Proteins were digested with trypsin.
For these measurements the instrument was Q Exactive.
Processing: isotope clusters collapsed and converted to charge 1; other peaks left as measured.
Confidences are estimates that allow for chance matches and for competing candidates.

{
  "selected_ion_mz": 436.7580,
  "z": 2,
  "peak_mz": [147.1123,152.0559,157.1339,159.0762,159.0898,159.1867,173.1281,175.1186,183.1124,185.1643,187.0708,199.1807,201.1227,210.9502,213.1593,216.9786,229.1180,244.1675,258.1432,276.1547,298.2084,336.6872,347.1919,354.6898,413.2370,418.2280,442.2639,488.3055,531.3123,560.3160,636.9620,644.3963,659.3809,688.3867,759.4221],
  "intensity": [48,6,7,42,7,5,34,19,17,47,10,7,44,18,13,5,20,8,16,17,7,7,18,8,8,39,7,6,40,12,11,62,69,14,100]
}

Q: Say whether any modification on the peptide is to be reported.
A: No modifications to list.

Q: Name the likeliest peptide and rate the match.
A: IDILAAEK
Match probability: 99%
Close rivals: none

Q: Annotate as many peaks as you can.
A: 147.1123 is y1, 276.1547 is y2, 347.1919 is y3, 418.2280 is y4, 531.3123 is y5, 644.3963 is y6, 759.4221 is y7, 229.1180 is b2, 258.1432 is y2-18, 201.1227 is a2, 413.2370 is internal-DILA

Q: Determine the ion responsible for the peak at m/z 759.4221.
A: The peak at m/z 759.4221 comes from y7, that is, the last 7 residues (DILAAEK), charge 1+.

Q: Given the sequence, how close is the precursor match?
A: Theory gives m/z 436.7580; the error is then 0.0 ppm.